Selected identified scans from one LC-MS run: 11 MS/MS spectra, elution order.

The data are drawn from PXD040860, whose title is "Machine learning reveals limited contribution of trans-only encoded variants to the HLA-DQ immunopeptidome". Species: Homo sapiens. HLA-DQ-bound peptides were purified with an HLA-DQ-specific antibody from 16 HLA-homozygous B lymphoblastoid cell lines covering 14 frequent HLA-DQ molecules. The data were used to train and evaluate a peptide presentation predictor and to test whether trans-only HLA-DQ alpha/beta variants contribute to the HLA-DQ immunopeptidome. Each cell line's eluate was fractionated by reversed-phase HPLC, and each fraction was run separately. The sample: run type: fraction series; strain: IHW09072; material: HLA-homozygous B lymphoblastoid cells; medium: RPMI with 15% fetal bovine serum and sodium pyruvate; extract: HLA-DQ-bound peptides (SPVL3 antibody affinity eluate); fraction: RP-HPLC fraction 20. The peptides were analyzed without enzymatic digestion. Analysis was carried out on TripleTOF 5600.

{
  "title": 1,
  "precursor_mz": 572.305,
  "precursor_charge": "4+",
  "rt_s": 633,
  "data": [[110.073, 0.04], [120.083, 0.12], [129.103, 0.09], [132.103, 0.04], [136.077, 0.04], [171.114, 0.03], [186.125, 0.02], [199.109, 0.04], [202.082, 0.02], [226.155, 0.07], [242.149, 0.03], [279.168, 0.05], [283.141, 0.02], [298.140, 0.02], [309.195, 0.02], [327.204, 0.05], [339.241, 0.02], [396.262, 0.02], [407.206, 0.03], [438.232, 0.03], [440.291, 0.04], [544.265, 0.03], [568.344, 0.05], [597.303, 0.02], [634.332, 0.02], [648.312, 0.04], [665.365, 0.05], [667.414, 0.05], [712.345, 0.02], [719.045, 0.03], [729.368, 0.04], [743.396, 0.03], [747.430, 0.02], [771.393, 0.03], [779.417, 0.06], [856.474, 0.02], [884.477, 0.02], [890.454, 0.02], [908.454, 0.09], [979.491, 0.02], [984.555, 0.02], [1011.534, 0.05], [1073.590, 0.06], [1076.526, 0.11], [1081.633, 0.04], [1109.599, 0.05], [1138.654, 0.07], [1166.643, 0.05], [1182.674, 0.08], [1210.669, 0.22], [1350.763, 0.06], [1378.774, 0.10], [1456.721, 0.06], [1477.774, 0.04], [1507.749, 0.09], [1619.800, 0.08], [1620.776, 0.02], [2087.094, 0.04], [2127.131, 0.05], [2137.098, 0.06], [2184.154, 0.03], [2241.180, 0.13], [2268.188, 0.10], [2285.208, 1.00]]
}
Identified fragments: b10+ (1210.669); F immonium (120.083); y10+ (1076.526); b12+ (1378.774); y8+ (908.454); y14+ (1619.800); a10+ (1182.674); internal PK (226.155); b9+ (1073.590); y13+ (1456.721); b19-H2O+ (2137.098); a12+ (1350.763); y7+ (779.417); b5+ (568.344); y2+ (279.168); b3+ (327.204); y6+ (665.365); b6+ (667.414); b4+ (440.291); y1+ (132.103); Y immonium (136.077); H immonium (110.073); b2+ (199.109); internal YSRH (544.265); internal IQ (242.149); internal YSR (407.206); a2+ (171.114); b19+++ (719.045); internal PKI (339.241); internal GK (186.125); internal PAENGK (597.303); b3-H2O+ (309.195); y8-H2O+ (890.454); y9+ (979.491); internal PAE (298.140); internal SN (202.082)
Likeliest peptide: TPKIQVYSRHPAENGKSNFL
Reliability: secure, 99%
Alternatives: none in contention
Calculated monoisotopic mass: 2285.1917 Da
Matched intensity: 47%
Order not fixed by the main ion series: T1-P2, S8-R9, G15-N18

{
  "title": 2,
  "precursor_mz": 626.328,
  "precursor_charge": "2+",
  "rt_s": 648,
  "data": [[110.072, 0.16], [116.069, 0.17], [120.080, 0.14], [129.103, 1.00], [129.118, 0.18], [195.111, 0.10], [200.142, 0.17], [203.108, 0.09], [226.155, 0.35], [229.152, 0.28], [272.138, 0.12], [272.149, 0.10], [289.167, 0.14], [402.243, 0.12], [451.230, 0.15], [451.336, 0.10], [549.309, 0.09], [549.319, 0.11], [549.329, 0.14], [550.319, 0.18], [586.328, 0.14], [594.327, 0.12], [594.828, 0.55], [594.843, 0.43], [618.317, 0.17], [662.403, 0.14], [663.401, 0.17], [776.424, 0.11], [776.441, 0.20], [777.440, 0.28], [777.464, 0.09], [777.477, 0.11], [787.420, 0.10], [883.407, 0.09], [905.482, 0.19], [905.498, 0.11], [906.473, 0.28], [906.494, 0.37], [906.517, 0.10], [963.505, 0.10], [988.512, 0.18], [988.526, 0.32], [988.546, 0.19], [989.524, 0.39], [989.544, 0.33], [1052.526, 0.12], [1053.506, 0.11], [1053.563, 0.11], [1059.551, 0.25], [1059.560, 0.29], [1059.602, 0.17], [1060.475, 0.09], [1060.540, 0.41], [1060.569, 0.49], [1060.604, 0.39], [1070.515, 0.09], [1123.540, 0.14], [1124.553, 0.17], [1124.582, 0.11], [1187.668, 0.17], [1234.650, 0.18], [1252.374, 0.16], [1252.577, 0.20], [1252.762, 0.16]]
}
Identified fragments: b9-NH3+ (1060.540); y8-CH4SO+ iso1 (989.524); y8-CH4SO+ iso1 (989.544); y8-CH4SO+ (988.526); y9-CH4SO+ (1059.560); b9-H2O+ (1059.551); y6+ (776.441); y7+ (905.482); y9+ iso1 (1124.553); b2+ (200.142); y9+ (1123.540); y5+ (662.403); F immonium (120.080); y2+ (289.167); y2-NH3+ (272.138); y3+ (402.243); precursor-CH4SO++ (594.327); y8+ (1052.526); y4+ (549.319); b8+ (963.505)
Likeliest peptide: KAM(+15.99)ENLFINR
Reliability: secure, 99%
Alternatives: none in contention
Calculated monoisotopic mass: 1250.6441 Da
Matched intensity: 31%
Order not fixed by the main ion series: N9-R10

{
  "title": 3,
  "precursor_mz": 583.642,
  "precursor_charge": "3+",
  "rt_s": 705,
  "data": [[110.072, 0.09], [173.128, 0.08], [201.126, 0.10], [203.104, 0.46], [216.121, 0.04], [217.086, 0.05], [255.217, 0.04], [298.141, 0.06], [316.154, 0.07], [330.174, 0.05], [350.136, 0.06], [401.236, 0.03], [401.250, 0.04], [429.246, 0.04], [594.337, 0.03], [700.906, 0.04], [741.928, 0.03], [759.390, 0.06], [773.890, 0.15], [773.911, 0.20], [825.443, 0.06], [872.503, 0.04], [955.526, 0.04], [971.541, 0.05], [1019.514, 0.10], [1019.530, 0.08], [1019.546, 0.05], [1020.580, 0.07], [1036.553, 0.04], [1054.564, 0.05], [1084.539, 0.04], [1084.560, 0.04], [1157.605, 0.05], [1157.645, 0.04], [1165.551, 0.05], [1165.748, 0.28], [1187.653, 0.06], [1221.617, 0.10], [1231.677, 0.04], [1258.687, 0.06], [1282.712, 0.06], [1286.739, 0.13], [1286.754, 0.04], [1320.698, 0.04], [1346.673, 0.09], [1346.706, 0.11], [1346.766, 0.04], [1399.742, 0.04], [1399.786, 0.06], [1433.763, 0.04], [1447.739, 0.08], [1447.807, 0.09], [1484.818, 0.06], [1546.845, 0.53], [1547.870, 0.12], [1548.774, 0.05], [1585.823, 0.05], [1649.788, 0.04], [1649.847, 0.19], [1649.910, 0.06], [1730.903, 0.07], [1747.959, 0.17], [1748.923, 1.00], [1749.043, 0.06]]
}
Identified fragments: precursor+ (1748.923); b13+ (1546.845); y2+ (203.104); b13++ (773.911); y14+ (1649.847); b11+ (1286.739); b13+ iso1 (1547.870); b2+ (201.126); y10+ (1221.617); H immonium (110.072); a2+ (173.128); b9-NH3+ (1019.530); b3+ (316.154); y13-CH4SO+ (1484.818); y14++ (825.443); b3-H2O+ (298.141); y3+ (350.136); b12+ (1399.786); internal TD (217.086); y13+ (1548.774); y11+ (1320.698); b4+ (429.246); y9+ (1084.560); y12+ (1433.763); b9+ (1036.553); a4+ (401.236)
Likeliest peptide: VTDLVHNTRIHLM(+15.99)PS
Reliability: secure, 99%
Alternatives: none in contention
Calculated monoisotopic mass: 1747.9039 Da
Matched intensity: 61%
Order not fixed by the main ion series: N7-R9, I10-H11, P14-S15

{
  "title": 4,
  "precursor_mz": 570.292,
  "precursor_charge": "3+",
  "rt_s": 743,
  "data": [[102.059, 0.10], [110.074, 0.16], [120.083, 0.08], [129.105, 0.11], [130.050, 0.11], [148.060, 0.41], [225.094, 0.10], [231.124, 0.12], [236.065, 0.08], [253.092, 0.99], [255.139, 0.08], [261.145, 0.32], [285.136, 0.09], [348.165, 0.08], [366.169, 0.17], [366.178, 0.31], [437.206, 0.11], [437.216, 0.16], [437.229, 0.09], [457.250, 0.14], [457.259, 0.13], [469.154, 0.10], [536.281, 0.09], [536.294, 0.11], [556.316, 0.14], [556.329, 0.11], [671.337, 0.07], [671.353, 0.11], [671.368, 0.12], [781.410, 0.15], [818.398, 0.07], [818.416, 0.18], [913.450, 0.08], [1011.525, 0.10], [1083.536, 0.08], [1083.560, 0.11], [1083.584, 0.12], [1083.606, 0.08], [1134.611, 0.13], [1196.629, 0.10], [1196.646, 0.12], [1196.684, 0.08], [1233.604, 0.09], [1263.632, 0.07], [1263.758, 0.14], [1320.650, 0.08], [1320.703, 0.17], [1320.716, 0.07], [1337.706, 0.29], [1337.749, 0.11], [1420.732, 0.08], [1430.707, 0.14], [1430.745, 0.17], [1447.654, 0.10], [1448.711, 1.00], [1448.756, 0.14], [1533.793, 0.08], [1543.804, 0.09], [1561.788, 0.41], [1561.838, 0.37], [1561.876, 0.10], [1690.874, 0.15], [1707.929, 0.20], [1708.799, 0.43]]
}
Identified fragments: b13+ (1448.711); b2+ (253.092); b14+ (1561.788); y1+ (148.060); y2+ (261.145); b3+ (366.178); b4+ (437.216); H immonium (110.074); b14++ (781.410); b13-H2O+ (1430.707); b10+ (1134.611); y1-H2O+ (130.050); a2+ (225.094); b5+ (536.281); b14-H2O+ (1543.804); internal HF (285.136); F immonium (120.083); a13+ (1420.732); b12+ (1320.650); a14+ (1533.793); b3-H2O+ (348.165); b11+ (1263.632)
Likeliest peptide: DHLAVKHFSVEGQLE
Reliability: secure, 99%
Alternatives: none in contention
Calculated monoisotopic mass: 1707.8580 Da
Matched intensity: 48%
Order not fixed by the main ion series: D1-H2, K6-V10

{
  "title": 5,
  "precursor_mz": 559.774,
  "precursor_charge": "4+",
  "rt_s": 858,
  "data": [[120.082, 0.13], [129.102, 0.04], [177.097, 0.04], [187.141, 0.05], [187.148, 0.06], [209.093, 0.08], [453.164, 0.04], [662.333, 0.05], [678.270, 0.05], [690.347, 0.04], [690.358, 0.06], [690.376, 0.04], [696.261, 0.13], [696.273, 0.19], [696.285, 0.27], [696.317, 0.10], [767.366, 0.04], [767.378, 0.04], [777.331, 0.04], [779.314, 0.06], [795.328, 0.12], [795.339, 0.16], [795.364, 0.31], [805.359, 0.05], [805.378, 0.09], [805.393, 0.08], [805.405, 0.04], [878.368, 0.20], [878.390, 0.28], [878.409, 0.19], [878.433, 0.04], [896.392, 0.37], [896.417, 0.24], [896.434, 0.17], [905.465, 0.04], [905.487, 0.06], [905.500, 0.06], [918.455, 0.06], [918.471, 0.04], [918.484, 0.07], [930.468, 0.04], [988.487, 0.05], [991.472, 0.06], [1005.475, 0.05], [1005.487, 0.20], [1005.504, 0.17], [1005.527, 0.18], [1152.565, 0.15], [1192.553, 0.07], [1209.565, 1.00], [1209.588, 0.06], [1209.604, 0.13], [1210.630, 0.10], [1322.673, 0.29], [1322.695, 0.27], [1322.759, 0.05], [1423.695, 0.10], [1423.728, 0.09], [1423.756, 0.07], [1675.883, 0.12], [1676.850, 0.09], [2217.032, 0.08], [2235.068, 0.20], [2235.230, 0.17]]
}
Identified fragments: b8-H2O+ (896.392); b7-H2O+ (795.364); y12+ (1322.673); b6-H2O+ (696.285); y18++ (1005.487); y9+ (1005.504); y10+ (1152.565); F immonium (120.082); y7+ (805.378); y13+ (1423.728); b2-H2O+ (209.093); y11-NH3+ (1192.553); y11+ (1209.588); y6+ (690.358); y9-NH3+ (988.487); y8+ (918.471); b4-H2O+ (453.164)
Likeliest peptide: EPEDKDVTIGFSLDRTKNDG
Reliability: probable, 90%
Alternatives: none in contention
Calculated monoisotopic mass: 2235.0655 Da
Matched intensity: 31%
Order not fixed by the main ion series: E1-P2, E3-V7, R15-G20

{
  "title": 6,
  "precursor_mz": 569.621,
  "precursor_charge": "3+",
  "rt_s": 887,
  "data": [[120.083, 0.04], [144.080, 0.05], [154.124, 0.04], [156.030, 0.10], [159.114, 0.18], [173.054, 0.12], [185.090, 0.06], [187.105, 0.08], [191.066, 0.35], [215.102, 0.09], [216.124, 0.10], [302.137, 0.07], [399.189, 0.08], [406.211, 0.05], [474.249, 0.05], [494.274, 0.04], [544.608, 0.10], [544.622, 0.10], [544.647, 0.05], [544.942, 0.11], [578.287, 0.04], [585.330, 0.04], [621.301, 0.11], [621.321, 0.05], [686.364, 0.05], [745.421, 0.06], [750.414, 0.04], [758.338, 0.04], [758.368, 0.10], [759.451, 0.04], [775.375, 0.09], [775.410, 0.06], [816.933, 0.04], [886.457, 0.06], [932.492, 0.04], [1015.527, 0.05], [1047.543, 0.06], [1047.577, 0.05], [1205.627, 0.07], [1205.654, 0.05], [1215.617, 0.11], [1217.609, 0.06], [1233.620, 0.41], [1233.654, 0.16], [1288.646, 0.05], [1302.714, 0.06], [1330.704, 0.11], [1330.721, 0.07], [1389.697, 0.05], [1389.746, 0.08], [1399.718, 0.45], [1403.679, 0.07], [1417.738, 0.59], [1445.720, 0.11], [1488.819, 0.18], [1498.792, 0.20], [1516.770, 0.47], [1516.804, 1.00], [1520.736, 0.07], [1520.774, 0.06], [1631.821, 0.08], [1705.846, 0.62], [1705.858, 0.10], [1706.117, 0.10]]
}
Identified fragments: b13+ (1516.804); b12+ (1417.738); b12-H2O+ (1399.718); y2+ (191.066); b13-H2O+ (1498.792); a2+ (159.114); a13+ (1488.819); b10+ (1233.654); y2-H2O+ (173.054); b10-H2O+ (1215.617); b5+ (621.301); b11+ (1330.704); b6+ (758.368); internal VD (215.102); a12+ (1389.746); internal PSVD (399.189); b14+ (1631.821); b2+ (187.105); b3+ (302.137); y13+ (1520.736); internal PS (185.090); b7+ (886.457); a11+ (1302.714); a10+ (1205.654); b8-H2O+ (1015.527); internal YRHK (585.330); F immonium (120.083); y9-NH3+ (932.492)
Likeliest peptide: SVDYRHKFSLPSVDG
Reliability: secure, 99%
Alternatives: none in contention
Calculated monoisotopic mass: 1705.8424 Da
Matched intensity: 56%
Order not fixed by the main ion series: S1-V2, Y4-R5, F8-L10

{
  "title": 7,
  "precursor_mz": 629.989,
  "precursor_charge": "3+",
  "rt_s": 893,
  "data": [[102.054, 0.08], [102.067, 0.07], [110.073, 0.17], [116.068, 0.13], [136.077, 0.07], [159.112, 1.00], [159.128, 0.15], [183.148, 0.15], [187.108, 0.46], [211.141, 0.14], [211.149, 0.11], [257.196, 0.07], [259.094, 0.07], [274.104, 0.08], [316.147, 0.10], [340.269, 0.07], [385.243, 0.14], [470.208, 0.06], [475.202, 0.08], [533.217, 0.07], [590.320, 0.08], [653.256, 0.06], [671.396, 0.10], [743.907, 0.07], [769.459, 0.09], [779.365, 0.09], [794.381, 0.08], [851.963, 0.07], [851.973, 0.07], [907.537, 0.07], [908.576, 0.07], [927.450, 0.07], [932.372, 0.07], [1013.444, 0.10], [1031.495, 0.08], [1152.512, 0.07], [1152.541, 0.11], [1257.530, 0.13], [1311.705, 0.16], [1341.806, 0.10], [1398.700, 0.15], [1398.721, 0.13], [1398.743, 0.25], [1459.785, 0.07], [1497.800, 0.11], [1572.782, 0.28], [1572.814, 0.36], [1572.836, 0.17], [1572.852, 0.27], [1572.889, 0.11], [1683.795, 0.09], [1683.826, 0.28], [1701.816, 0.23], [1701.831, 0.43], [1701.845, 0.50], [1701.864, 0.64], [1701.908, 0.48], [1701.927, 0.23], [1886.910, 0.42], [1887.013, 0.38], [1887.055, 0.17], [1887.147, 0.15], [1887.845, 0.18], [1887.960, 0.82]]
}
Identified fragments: a2+ (159.112); precursor+ (1887.960); y17+ (1701.845); b2+ (187.108); y16+ (1572.814); y17-H2O+ (1683.826); y14+ (1398.743); H immonium (110.073); y13+ (1311.705); y4+ (385.243); y7+ (671.396); b3+ (316.147); internal SGE (274.104); E immonium (102.054); y9+ (907.537)
Likeliest peptide: SVESSSGEAFHVGKTPIVG
Reliability: probable, 90%
Alternatives: none in contention
Calculated monoisotopic mass: 1886.9374 Da
Matched intensity: 38%
Order not fixed by the main ion series: S1-V2, G7-F10, H11-V12, G13-T15, P16-G19

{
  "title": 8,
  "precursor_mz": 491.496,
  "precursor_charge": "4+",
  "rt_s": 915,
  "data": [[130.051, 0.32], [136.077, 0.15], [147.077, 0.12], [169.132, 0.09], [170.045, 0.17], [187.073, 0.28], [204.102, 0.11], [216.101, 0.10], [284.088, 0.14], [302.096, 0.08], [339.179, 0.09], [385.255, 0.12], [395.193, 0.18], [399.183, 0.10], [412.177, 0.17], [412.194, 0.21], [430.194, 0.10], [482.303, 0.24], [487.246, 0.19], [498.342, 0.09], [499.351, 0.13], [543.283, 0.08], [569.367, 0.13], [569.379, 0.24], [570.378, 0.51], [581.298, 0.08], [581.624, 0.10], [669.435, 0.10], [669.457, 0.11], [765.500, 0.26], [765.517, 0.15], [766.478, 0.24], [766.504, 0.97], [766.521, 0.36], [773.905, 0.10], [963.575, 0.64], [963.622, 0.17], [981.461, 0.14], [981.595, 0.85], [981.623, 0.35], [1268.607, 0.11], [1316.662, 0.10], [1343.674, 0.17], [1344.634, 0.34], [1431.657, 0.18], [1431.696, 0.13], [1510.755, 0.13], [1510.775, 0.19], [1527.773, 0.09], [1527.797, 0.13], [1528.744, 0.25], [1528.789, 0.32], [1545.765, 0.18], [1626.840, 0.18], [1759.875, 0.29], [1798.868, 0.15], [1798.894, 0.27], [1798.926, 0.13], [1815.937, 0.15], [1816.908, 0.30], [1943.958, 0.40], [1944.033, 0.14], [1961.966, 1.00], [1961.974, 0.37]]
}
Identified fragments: y1-NH3+ (130.051); b16+ (1816.908); b15+ (1759.875); y2-NH3+ (187.073); b16-H2O+ (1798.894); b13-NH3+ (1528.744); precursor-NH3++++ (487.246); b13+ (1545.765); b14-H2O+ (1626.840); b4-H2O+ (412.177); b11-H2O+ (1343.674); Y immonium (136.077); y1+ (147.077); y2+ (204.102); b2+ (216.101); b4+ (430.194); internal PSVD (399.183); b13-H2O+ (1527.773); b9++ (581.298); y3-NH3+ (302.096)
Likeliest peptide: QSVDYRHKFSLPSVDGQ
Reliability: probable, 90%
Alternatives: none in contention
Calculated monoisotopic mass: 1961.9595 Da
Matched intensity: 24%
Order not fixed by the main ion series: Q1-S2, V3-D4, Y5-F9, S10-S13, V14-D15

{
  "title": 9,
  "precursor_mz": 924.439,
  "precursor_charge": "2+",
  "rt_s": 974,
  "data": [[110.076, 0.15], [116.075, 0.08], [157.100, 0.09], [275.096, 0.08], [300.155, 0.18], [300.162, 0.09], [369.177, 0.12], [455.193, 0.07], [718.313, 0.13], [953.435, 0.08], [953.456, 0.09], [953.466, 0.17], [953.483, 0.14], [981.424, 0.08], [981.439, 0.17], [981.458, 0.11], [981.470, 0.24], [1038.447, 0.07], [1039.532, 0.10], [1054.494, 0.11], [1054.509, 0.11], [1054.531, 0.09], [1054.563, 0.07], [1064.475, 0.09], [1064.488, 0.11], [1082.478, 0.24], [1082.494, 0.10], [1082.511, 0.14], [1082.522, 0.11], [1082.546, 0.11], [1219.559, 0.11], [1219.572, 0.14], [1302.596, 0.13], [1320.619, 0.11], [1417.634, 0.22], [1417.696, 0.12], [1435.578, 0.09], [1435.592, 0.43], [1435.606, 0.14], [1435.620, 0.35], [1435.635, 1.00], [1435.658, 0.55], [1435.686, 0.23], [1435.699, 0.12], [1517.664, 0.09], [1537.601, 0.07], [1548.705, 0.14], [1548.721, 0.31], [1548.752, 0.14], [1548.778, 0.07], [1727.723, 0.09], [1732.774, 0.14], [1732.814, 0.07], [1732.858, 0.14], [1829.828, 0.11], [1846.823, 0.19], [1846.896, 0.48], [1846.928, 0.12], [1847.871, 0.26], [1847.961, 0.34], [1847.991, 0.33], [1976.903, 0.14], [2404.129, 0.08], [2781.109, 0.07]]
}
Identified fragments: b13+ (1435.620); precursor+ (1847.871); b13-H2O+ (1417.634); y3+ (300.155); b9+ (981.439); b14+ (1548.705); b12-H2O+ (1302.596); b13++ (718.313); b10-H2O+ (1064.488); a10+ (1054.494); b12+ (1320.619); b11+ (1219.559); b10+ (1082.494); a9+ (953.456); y1+ (116.075); b16+ (1732.814)
Likeliest peptide: SGERFTCTVTHTDLPSP
Reliability: probable, 90%
Alternatives: none in contention
Calculated monoisotopic mass: 1846.8520 Da
Matched intensity: 22%
Order not fixed by the main ion series: S1-V9, P15-S16

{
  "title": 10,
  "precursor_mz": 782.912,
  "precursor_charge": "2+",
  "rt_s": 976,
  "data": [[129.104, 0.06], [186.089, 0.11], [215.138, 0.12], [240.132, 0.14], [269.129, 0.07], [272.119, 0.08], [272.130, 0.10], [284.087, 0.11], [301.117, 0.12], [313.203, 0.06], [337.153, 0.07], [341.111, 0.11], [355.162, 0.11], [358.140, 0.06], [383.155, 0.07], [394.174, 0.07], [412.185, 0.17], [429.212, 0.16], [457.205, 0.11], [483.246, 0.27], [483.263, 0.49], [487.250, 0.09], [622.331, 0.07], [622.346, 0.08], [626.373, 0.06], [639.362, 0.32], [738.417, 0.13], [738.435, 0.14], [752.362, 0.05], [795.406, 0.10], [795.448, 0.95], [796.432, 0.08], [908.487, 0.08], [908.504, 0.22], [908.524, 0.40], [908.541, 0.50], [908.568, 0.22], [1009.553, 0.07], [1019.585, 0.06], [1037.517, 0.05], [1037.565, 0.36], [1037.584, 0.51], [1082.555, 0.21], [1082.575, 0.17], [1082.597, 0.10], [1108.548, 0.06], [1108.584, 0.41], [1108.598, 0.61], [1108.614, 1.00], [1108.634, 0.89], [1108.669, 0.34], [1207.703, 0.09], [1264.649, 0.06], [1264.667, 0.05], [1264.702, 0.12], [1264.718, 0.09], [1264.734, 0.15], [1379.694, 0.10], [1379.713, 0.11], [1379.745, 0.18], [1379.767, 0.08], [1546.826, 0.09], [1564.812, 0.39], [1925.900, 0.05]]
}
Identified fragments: y12+ (1108.614); y9+ (795.448); y6+ (483.263); y10+ (908.524); precursor+ (1564.812); y11+ (1037.565); y7+ (639.362); b11+ (1082.555); a5+ (429.212); y8+ (738.417); y2+ (215.138); y14+ (1264.702); b3+ (301.117); y15+ (1379.713); b3-NH3+ (284.087); b5+ (457.205); b4-NH3+ (341.111); b2+ (186.089); y13+ (1207.703); y7-NH3+ (622.331); internal PGGG (269.129); y11-H2O+ (1019.585); internal GVR (313.203); b4+ (358.140); b8-H2O+ (752.362)
Likeliest peptide: GQDGVAELGVRPGGGPV
Reliability: secure, 99%
Alternatives: none in contention
Calculated monoisotopic mass: 1563.8005 Da
Matched intensity: 46%
Order not fixed by the main ion series: G1-Q2, P12-G15, P16-V17

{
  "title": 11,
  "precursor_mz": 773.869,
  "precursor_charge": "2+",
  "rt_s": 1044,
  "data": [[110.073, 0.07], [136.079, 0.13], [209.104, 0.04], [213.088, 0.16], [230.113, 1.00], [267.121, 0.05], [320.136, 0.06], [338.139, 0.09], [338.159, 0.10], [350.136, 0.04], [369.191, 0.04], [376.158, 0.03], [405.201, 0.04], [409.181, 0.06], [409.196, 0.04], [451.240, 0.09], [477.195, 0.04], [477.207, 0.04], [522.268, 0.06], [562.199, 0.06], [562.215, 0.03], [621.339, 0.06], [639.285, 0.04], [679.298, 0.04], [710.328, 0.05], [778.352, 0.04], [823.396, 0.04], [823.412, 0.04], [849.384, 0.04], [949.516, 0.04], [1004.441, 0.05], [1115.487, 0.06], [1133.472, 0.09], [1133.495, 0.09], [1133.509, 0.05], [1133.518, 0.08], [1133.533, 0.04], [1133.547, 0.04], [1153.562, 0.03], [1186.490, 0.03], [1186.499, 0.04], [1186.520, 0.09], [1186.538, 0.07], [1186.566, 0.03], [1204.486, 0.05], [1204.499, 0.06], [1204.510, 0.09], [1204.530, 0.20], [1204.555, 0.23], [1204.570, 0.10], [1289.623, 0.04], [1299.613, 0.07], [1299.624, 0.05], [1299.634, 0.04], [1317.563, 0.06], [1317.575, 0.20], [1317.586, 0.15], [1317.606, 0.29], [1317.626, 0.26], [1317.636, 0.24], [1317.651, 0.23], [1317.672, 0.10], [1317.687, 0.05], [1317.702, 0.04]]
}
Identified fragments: y2+ (230.113); b12+ (1317.606); b11+ (1204.530); b2-H2O+ (213.088); b11-H2O+ (1186.520); b10+ (1133.495); b12-H2O+ (1299.613); H immonium (110.073); internal AHEA (409.181); b10-H2O+ (1115.487); b9+ (1004.441); b7-H2O+ (778.352); b8-H2O+ (849.384); y9+ (949.516); b4-H2O+ (477.195); a12+ (1289.623); y11+ (1153.562); b3-H2O+ (376.158)
Likeliest peptide: ETYTCVVAHEALPN
Reliability: probable, 90%
Alternatives: none in contention
Calculated monoisotopic mass: 1545.7133 Da
Matched intensity: 40%
Order not fixed by the main ion series: E1-Y3, T4-C5, V6-H9, P13-N14